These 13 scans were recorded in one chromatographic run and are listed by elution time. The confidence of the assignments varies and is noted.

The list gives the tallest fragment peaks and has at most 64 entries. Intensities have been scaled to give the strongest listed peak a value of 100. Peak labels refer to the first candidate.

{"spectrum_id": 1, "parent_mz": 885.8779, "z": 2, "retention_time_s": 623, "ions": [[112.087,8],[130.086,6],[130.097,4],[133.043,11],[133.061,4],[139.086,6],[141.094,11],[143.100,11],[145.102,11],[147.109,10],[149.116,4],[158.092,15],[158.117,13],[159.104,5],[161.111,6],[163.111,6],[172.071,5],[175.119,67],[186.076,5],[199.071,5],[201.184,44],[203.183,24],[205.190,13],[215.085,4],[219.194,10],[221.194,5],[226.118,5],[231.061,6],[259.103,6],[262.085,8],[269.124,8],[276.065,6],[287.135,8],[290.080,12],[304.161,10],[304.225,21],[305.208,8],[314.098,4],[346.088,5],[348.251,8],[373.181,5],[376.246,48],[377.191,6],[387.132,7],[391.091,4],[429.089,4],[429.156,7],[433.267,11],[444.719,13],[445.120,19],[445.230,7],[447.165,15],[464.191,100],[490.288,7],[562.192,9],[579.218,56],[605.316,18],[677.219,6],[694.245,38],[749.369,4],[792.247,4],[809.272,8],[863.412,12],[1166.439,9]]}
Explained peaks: 112.087: imm R-NH3 | 133.043: imm C(cam) | 158.092: y1-NH3 | 172.071: internal-GN | 175.119: y1 | 231.061: internal-DD | 259.103: internal-SGN | 262.085: internal-C(cam)E-CO | 276.065: internal-DC(cam) | 287.135: y2-NH3 | 290.080: internal-C(cam)E | 304.161: y2 | 305.208: whole tag | 346.088: internal-DDD | 348.251: a1 | 376.246: b1 | 391.091: internal-DDC(cam) | 433.267: b2 | 447.165: y3-NH3 | 464.191: y3 | 490.288: b3 | 562.192: y4-NH3 | 579.218: y4 | 605.316: b4 | 677.219: y5-NH3 | 694.245: y5 | 749.369: b6 | 792.247: y6-NH3 | 809.272: y6 | 863.412: b7 | 1166.439: y10
Plausible peptides:
1. (itraq8)-AGGDSGNVDDDC(cam)ER (prob. 0.99)
Error: -0.9 ppm

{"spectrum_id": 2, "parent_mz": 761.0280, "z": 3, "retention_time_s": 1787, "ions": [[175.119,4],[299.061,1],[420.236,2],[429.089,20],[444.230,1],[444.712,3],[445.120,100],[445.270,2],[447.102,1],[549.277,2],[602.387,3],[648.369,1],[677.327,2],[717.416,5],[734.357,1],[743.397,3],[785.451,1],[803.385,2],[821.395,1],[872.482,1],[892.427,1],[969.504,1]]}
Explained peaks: 175.119: y1 | 420.236: b1 | 549.277: b2 | 677.327: b3 | 734.357: b4 | 785.451: y7 | 803.385: b5-H2O | 821.395: b5 | 872.482: y8 | 892.427: b6 | 969.504: y9-H2O
Plausible peptides:
1. (itraq8)-DEQGSAADSEDSPTIEAVR (prob. 0.90)
Error: -1.7 ppm

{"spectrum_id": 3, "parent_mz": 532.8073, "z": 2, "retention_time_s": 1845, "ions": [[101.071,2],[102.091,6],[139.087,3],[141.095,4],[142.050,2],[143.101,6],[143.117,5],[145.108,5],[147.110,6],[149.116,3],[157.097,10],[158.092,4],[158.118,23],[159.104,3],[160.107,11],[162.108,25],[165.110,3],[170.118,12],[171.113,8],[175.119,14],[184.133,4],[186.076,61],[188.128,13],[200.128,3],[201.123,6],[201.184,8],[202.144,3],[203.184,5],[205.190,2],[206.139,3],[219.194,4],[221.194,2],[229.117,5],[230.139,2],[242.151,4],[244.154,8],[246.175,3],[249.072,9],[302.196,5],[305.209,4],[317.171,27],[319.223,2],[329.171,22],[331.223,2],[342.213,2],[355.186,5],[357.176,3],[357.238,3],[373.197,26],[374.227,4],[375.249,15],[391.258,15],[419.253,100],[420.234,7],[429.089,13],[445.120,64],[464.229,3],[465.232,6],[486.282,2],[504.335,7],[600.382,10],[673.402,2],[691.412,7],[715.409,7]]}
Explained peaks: none made
Plausible peptides: not identified

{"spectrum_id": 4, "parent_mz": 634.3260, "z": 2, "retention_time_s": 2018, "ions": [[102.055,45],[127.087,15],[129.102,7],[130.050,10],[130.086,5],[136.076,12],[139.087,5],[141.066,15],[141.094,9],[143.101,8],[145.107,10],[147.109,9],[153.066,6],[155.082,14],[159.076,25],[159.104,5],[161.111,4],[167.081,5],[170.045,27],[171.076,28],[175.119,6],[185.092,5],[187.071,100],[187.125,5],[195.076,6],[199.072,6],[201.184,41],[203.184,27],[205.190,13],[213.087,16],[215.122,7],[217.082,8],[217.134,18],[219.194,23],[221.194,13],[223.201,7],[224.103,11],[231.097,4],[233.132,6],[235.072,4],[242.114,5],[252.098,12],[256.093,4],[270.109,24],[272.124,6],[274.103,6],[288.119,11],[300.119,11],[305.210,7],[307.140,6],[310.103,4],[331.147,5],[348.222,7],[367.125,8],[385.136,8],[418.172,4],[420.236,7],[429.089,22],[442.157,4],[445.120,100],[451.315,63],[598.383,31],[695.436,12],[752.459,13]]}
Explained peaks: 102.055: imm E | 153.066: b2-H2O | 171.076: b2 | 272.124: a3 | 300.119: b3 | 305.210: whole tag | 451.315: y1 | 598.383: y2 | 695.436: y3 | 752.459: y4
Plausible peptides:
1. (ac)-AGETDGPFK(itraq8) (prob. 0.99)
Error: -1.9 ppm

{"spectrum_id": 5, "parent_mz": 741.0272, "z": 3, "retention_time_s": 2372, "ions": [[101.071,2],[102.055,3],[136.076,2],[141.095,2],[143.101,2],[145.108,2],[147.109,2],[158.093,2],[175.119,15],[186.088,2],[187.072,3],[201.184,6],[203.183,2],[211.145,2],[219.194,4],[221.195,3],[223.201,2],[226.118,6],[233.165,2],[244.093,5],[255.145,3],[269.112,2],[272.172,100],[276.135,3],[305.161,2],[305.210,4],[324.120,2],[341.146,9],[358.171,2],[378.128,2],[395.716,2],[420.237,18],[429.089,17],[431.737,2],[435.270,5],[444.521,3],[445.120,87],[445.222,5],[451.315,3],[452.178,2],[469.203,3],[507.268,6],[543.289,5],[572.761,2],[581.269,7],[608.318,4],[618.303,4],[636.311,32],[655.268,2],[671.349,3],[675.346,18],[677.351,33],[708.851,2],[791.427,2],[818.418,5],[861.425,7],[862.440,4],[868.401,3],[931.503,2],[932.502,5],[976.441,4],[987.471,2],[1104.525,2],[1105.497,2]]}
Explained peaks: none made
Plausible peptides: no confident match

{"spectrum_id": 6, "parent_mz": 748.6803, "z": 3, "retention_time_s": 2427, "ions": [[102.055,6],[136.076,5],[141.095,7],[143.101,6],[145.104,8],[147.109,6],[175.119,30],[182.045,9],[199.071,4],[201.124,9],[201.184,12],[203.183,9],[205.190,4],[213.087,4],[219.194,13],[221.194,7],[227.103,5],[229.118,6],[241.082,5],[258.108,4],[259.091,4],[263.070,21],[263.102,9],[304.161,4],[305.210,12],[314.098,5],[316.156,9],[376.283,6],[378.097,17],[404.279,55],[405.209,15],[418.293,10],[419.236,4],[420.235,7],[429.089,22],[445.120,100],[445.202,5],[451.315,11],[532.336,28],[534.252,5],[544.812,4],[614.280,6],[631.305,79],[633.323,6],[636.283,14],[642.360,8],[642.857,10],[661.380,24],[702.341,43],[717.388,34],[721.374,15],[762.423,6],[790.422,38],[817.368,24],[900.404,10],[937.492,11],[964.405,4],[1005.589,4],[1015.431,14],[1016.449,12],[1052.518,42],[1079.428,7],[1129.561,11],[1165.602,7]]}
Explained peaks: 102.055: imm E | 175.119: y1 | 201.124: internal-DI-CO | 227.103: internal-PE | 229.118: internal-DI | 241.082: internal-EE-H2O | 258.108: internal-QE | 259.091: internal-EE | 263.070: internal-DM(ox) | 263.102: internal-FD | 304.161: y2 | 305.210: whole tag | 316.156: y5++ | 376.283: a1 | 378.097: internal-DM(ox)D | 404.279: b1 | 405.209: y3 | 532.336: b2 | 534.252: y4 | 614.280: y5-NH3 | 631.305: y5 | 661.380: b3 | 702.341: y6 | 762.423: a4 | 790.422: b4 | 817.368: y7 | 900.404: y8-CH4SO | 937.492: b5 | 964.405: y8 | 1015.431: y9-CH4SO | 1016.449: y9-CH4SO M+1 | 1052.518: b6 | 1079.428: y9 | 1165.602: b7
Plausible peptides:
1. (itraq8)-VQEEFDIDM(ox)DAPETER (prob. 0.99)
Error: -0.7 ppm

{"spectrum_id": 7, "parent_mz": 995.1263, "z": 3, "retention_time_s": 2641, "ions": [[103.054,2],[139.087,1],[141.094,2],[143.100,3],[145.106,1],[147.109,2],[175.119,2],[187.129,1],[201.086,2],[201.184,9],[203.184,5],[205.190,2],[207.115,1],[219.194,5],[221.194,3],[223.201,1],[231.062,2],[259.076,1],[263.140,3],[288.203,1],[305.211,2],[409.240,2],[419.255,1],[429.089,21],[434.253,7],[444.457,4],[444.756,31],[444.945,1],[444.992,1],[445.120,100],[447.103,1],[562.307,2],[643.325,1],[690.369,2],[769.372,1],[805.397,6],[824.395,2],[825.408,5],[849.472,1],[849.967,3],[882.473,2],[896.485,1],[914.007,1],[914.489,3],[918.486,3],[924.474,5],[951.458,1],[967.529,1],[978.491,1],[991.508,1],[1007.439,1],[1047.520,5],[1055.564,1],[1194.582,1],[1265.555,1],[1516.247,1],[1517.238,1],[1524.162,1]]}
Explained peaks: 263.140: y2 | 305.211: whole tag | 434.253: b1 | 562.307: b2 | 690.369: b3 | 805.397: b4 | 849.472: b9++ | 914.007: b10++ | 918.486: b5 | 978.491: b11-H2O++ | 1047.520: b6 | 1194.582: b7
Plausible peptides:
1. (itraq8)-EQQDLEFAK(itraq8)EM(ox)AEDDDDSFP (prob. 0.90)
Error: +1.1 ppm

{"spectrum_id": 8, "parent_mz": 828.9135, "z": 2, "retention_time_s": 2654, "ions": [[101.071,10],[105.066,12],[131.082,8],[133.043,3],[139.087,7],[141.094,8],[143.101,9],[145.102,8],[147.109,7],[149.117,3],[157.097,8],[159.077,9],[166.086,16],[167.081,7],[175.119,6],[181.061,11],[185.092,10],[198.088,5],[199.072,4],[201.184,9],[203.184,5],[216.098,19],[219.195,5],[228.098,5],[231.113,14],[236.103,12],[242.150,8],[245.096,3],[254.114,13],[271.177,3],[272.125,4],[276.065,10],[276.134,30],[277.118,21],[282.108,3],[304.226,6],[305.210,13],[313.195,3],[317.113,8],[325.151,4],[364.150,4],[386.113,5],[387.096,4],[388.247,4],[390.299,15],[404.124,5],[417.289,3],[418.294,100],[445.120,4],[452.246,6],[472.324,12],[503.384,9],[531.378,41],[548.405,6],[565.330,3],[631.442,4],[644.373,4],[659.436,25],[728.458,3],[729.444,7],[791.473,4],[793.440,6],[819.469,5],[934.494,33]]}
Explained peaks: 101.071: imm Q | 131.082: internal-SA-CO | 133.043: imm C(cam) | 157.097: internal-PS-CO | 159.077: internal-SA | 166.086: y1 | 167.081: internal-PS-H2O | 185.092: internal-PS | 198.088: internal-SQ-H2O | 216.098: internal-SQ | 242.150: internal-LQ | 254.114: internal-PSS-H2O | 272.125: internal-PSS | 276.065: internal-C(cam)D | 276.134: y2-H2O | 277.118: y2-NH3 | 305.210: whole tag | 364.150: y3-NH3 | 390.299: a1 | 404.124: internal-QC(cam)D | 418.294: b1 | 503.384: a2 | 531.378: b2 | 631.442: a3 | 659.436: b3 | 791.473: a4 | 819.469: b4 | 934.494: b5
Plausible peptides:
1. (itraq8)-LLQC(cam)DPSSASQF (prob. 0.99)
Error: -0.4 ppm

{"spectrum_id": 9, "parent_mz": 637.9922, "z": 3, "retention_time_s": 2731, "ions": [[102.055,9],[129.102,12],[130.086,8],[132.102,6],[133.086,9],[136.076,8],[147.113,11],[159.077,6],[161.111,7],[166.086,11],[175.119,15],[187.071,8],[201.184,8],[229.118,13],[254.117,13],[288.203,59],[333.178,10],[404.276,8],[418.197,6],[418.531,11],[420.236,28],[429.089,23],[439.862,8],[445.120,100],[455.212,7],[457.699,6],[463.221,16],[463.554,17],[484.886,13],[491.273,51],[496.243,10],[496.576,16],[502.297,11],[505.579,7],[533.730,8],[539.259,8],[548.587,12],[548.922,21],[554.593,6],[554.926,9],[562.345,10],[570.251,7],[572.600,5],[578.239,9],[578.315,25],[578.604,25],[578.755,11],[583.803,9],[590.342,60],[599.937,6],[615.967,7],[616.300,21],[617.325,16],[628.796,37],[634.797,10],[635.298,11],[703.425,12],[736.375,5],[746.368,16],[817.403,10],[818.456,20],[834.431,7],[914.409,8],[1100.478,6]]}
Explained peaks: none made
Plausible peptides: no confident match

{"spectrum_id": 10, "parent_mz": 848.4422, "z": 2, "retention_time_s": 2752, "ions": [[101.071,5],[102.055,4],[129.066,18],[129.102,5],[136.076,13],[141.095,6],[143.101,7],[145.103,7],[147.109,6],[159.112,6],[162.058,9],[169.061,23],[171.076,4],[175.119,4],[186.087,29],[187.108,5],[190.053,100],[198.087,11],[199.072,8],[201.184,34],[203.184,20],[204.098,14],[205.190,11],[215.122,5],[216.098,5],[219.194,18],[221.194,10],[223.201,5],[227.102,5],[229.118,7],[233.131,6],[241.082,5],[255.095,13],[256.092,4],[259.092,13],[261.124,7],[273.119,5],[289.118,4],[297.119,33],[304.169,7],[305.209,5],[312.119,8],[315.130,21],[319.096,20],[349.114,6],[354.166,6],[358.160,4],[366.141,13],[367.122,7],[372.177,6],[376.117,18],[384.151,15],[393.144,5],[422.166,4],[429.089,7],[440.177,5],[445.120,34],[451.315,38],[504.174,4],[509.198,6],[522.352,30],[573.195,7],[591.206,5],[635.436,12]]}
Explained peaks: 101.071: imm Q | 102.055: imm E | 162.058: a1 | 190.053: b1 | 255.095: b2-CH4SO | 273.119: internal-GQS | 297.119: internal-EGQ-H2O | 305.209: whole tag | 312.119: b3-CH4SO | 315.130: internal-EGQ | 319.096: b2 | 354.166: internal-EEL-H2O | 358.160: internal-VEE | 372.177: internal-EEL | 376.117: b3 | 440.177: b4-CH4SO | 451.315: y1 | 504.174: b4 | 522.352: y2 | 573.195: b5-H2O | 591.206: b5 | 635.436: y3
Plausible peptides:
1. (ac)-M(ox)EGQSVEELLAK(itraq8) (prob. 0.99)
Error: -0.3 ppm

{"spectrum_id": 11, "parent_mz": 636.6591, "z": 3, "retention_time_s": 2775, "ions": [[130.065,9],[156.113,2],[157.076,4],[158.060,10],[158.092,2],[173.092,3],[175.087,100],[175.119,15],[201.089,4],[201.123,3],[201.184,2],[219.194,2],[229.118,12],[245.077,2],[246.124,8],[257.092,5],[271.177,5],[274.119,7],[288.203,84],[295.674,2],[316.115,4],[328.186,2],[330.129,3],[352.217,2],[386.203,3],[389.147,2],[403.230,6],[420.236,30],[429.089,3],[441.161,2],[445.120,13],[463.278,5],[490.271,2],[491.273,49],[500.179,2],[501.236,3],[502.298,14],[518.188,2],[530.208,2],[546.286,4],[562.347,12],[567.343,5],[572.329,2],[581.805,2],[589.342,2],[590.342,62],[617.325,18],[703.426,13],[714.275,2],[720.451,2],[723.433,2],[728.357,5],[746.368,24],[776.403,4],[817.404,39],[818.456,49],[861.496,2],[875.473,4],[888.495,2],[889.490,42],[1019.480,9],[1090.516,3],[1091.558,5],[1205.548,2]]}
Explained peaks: 158.092: y1-NH3 | 175.119: y1 | 420.236: b1 | 463.278: a2 | 491.273: b2 | 703.426: b4 | 1205.548: y9
Plausible peptides:
1. (itraq8)-DAIVNC(cam)LDEDRQR (prob. 0.30)
2. (itraq8)-DAVINC(cam)LDEDRQR (prob. 0.05)

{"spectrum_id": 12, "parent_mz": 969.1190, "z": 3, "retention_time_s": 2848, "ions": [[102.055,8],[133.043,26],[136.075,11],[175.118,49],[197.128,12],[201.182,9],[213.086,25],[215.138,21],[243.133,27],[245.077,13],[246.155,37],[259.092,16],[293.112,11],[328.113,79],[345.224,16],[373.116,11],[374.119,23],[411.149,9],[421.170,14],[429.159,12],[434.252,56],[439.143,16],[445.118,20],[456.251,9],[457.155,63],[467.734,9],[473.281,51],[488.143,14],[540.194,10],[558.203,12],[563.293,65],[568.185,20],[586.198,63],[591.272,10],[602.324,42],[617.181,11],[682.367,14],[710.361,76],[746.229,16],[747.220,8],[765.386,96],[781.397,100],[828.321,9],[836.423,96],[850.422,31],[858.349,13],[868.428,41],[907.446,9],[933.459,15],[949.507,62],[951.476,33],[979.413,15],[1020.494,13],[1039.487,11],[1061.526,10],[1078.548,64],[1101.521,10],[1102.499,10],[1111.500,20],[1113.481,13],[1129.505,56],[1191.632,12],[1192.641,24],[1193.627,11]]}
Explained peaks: 102.055: imm E | 133.043: imm C(cam) | 136.075: imm Y | 175.118: y1 | 213.086: internal-PD | 215.138: internal-EI-CO | 243.133: internal-EI | 245.077: internal-DE | 246.155: y2 | 259.092: internal-EE | 293.112: internal-YE | 328.113: internal-PDD | 345.224: y3 | 373.116: internal-C(cam)PD | 374.119: internal-DEE | 421.170: internal-YEQ | 434.252: b1 | 456.251: y4-NH3 | 457.155: internal-PDDE | 473.281: y4 | 488.143: internal-C(cam)PDD | 563.293: b2 | 586.198: internal-PDDEE | 602.324: y5 | 682.367: a3 | 710.361: b3 | 765.386: y6 | 781.397: b4 | 836.423: y7 | 850.422: b5-H2O | 868.428: b5 | 949.507: y8 | 951.476: b6-H2O | 1061.526: y9-NH3 | 1078.548: y9 | 1101.521: a7 | 1111.500: b7-H2O | 1129.505: b7 | 1191.632: y10
Plausible peptides:
1. (itraq8)-EEFASTC(cam)PDDEEIELAYEQVAR (prob. 0.99)
Error: +2.5 ppm

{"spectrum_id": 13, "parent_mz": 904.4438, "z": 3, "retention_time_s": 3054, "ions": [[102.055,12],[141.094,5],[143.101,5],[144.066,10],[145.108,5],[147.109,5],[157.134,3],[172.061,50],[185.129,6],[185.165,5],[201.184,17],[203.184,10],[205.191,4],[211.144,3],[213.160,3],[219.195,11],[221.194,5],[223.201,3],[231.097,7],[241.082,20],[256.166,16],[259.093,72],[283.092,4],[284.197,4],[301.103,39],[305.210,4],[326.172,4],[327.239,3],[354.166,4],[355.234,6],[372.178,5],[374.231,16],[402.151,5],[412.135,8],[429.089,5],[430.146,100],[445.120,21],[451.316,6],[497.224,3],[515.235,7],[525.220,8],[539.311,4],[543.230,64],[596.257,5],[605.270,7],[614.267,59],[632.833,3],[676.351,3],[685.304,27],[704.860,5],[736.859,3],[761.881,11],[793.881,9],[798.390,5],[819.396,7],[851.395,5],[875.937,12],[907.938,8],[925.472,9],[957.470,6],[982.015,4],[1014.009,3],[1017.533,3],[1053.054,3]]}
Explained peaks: none made
Plausible peptides: unknown

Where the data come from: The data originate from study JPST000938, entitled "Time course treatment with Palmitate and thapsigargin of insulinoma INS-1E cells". Sample source (organism): Rattus rattus. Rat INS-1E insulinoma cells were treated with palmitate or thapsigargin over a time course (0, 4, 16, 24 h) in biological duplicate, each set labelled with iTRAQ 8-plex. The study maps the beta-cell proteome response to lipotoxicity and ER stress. Experimental condition: material: INS-1E insulinoma cells; strain: INS-1E. Digestion enzyme: trypsin. The instrument in this experiment was LTQ Orbitrap Velos; ions were fragmented by HCD.